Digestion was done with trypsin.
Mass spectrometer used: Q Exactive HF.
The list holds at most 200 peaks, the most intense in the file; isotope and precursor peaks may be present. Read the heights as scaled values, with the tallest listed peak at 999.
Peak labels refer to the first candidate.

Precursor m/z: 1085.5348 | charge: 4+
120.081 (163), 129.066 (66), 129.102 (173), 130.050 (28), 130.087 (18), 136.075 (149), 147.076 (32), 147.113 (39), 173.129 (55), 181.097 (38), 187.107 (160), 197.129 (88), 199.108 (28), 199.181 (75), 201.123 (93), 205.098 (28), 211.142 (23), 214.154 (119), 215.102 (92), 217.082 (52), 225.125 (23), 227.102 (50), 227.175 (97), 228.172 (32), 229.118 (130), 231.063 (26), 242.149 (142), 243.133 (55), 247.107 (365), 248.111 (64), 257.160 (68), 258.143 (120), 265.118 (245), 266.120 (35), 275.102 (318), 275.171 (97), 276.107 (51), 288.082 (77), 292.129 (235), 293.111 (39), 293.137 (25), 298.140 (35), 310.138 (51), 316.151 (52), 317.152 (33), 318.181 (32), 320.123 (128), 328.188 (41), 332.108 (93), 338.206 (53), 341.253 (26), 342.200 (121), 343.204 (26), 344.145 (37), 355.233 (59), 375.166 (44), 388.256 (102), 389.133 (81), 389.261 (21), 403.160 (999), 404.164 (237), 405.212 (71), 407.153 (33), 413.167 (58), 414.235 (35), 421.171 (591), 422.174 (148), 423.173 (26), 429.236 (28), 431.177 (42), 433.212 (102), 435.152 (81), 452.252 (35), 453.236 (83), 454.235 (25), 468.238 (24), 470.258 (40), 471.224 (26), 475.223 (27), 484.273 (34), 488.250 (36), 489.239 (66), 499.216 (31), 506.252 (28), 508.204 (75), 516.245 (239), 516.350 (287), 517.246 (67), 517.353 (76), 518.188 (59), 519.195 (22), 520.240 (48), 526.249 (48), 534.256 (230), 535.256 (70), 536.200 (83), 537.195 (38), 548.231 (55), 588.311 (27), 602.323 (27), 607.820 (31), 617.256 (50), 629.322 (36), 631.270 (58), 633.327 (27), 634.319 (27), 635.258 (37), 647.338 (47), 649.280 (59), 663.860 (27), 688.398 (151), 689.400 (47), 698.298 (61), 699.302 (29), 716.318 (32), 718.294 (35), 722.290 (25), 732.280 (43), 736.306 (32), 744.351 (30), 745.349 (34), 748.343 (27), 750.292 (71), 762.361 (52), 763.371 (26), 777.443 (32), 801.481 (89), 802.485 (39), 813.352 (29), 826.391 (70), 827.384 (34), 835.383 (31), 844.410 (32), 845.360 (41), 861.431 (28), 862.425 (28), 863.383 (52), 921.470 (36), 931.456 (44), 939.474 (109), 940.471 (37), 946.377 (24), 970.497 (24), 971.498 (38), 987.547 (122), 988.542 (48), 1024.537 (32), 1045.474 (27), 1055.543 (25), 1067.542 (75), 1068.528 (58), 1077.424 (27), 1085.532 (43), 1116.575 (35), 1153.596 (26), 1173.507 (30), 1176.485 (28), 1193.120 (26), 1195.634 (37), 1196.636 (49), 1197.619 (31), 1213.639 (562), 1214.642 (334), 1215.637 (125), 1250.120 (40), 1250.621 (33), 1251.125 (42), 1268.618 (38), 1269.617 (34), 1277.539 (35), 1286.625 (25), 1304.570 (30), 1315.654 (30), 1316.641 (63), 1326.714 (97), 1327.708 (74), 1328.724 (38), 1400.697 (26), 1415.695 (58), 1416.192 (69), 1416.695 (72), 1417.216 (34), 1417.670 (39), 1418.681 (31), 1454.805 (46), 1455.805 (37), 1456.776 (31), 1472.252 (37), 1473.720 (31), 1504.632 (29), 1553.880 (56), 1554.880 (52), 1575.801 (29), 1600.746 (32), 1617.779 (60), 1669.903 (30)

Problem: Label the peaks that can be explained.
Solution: y1 147.11 | y2 275.17 | y3 388.26 | y4 516.35 | y6 688.40 | y7 801.48 | y9 987.55 | y10 1116.58 | y11 1213.64 | y11^3 405.21 | y12 1326.71 | y12^2 663.86 | y13 1454.81 | y14 1553.88 | y14^2 777.44 | y23^2 1250.12 | y24^2 1315.65 | y26^2 1415.70 | y27^2 1472.25 | b2 293.11 | b3 421.17 | b4 534.26 | b5 647.34 | b6 762.36 | b7 861.43 | y1-H2O 129.10 | y1-NH3 130.09 | y2-H2O 257.16 | y2-NH3 258.14 | y11-H2O 1195.63 | y11-NH3 1196.64 | y19-NH3^2 1055.54 | b2-H2O 275.10 | b3-H2O 403.16 | b4-H2O 516.25 | b5-H2O 629.32 | b6-H2O 744.35 | b6-NH3 745.35 | b7-NH3 844.41 | a2 265.12 | prec^4 1085.53 | int(AG) 129.07 | int(VT-CO) 173.13 | int(DV-CO) 187.11 | int(PE-CO) 199.11 | int(LL-CO) 199.18 | int(VT) 201.12 | int(GF) 205.10 | int(LP) 211.14 | int(QL-CO) 214.15 | int(DV) 215.10 | int(TD) 217.08 | int(EI-H2O) 225.13 | int(PE) 227.10 | int(LL) 227.18 | int(VK) 228.17 | int(LD) 229.12 | int(QL) 242.15 | int(EI) 243.13 | int(DDG) 288.08 | int(YQ) 292.13 | int(DVT-H2O) 298.14 | int(DVT) 316.15 | int(GFL) 318.18 | int(DGF) 320.12 | int(LDV) 328.19 | int(TDD) 332.11 | int(VKL) 341.25 | int(LLD) 342.20 | int(QLL) 355.23 | int(PEGE) 413.17 | int(IGDK) 414.24 | int(LDVT) 429.24 | int(DVTD) 431.18 | int(DDGF) 435.15 | int(QLLD) 470.26 | int(PEGEI) 526.25 | imm. F 120.08 | imm. Y 136.08 | a2 isotope 266.12 | b2-H2O isotope 276.11 | int(LLD) isotope 343.20 | y3 isotope 389.26 | b3-H2O isotope 404.16 | b3 isotope 422.17 | b3 2nd isotope 423.17 | b4-H2O isotope 517.25 | y4 isotope 517.35 | b4 isotope 535.26 | y6 isotope 689.40 | b6 isotope 763.37 | y7 isotope 802.49 | y9 isotope 988.54 | y11 isotope 1214.64 | y11 2nd isotope 1215.64 | y23^2 isotope 1250.62 | y23^2 2nd isotope 1251.13 | y12 isotope 1327.71 | y26^2 isotope 1416.19 | y26^2 2nd isotope 1416.70 | y13 isotope 1455.81 | y14 isotope 1554.88

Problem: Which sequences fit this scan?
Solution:
#1 EYQLLDVTDDGFLSLMDEAGNTKDDVKLPEGEIGDKIQK (0.99)